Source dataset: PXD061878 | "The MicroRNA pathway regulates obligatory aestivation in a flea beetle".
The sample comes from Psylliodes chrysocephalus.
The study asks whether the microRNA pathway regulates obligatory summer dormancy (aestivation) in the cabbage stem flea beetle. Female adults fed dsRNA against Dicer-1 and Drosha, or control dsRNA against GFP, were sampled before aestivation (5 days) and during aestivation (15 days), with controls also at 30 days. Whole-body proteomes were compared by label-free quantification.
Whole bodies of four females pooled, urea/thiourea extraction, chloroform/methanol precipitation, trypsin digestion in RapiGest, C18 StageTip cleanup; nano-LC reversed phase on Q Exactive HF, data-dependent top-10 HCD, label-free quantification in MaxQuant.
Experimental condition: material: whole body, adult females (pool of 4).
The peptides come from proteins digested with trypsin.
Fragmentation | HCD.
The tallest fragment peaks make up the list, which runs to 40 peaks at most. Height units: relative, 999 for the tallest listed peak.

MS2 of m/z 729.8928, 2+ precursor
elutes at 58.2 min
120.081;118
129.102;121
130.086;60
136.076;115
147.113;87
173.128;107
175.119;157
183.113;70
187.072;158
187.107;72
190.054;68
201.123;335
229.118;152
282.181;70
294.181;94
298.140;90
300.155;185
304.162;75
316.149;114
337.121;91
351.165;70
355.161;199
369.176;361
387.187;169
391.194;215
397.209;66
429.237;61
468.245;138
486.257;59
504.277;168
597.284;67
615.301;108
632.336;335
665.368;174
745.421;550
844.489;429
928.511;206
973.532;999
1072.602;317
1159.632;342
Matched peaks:
m/z 175.119: y1 +R
m/z 304.162: y2 +E
m/z 391.194: y3 +S
m/z 504.277: y4 +L
m/z 632.336: y5 +Q
m/z 745.421: y6 +I
m/z 844.489: y7 +V
m/z 973.532: y8 +Q[Deamidated]
m/z 1072.602: y9 +V
m/z 1159.632: y10 +S
m/z 187.072: b2 +AD
m/z 300.155: b3 +L
m/z 387.187: b4 +S
m/z 486.257: b5 +V
m/z 615.301: b6 +Q[Deamidated]
m/z 369.176: b4-H2O
m/z 468.245: b5-H2O
m/z 597.284: b6-H2O
m/z 173.128: LS-CO internal
m/z 183.113: LS-H2O internal
m/z 187.107: SV internal
m/z 201.123: LS internal
m/z 229.118: DL internal
m/z 298.140: DLS-H2O internal
m/z 316.149: DLS internal
m/z 429.237: LSVQ[Deamidated] internal
Possible peptides:
  ADLSVQ[Deamidated]VIQLSER (very strong)
Formula: C62H107N17O23; Theoretical neutral mass: 1457.7726 Da; Mass error: -1.0 ppm; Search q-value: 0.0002; Protein match: Paramyosin (PSYICH_LOCUS13448, A0A9P0GES1); Organism: Psylliodes chrysocephalus; Precursor neutral mass: 1457.771 Da